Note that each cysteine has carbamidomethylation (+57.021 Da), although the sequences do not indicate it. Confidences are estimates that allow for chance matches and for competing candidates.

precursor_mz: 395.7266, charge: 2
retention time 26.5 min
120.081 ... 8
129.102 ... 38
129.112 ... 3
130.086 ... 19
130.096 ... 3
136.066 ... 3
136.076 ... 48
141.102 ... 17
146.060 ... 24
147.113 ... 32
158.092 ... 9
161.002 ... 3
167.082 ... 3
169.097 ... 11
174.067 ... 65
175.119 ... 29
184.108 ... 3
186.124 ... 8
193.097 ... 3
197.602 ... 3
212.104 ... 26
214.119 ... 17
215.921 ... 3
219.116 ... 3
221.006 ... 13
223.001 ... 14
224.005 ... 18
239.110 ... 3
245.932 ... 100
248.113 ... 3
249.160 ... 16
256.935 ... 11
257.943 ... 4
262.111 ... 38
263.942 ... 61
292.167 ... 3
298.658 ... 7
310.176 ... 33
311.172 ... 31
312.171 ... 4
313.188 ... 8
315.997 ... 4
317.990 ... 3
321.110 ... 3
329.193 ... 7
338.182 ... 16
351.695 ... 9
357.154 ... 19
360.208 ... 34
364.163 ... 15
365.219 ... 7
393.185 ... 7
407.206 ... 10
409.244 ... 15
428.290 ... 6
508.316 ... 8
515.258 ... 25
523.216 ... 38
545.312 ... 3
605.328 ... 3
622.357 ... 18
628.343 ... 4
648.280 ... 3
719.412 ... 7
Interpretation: APNVVYK
ID confidence: 99%
Precursor error: +0.2 ppm
Intensity explained: 33%
Residues the ladder does not order: none
Peak assignments: 129.10 (y1-H2O), 130.09 (y1-NH3), 136.08 (imm(Y)), 141.10 (a2), 147.11 (y1), 169.10 (b2), 292.17 (y2-H2O), 310.18 (y2), 311.17 (PNV internal), 313.19 (NVV internal), 351.70 (y6-NH3++), 360.21 (y6++), 409.24 (y3), 508.32 (y4), 605.33 (y5-NH3), 622.36 (y5), 719.41 (y6)

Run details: The material is from Arabidopsis thaliana. Experimental condition: material: seedlings; genotype: expressing LTi6b-GFP; treatment: control bait LTi6b-GFP; time: 10 days old; extract: GFP-Trap immunoprecipitation, on-bead trypsin digest. Digestion enzyme: trypsin. Data were collected with HCD fragmentation on Q Exactive.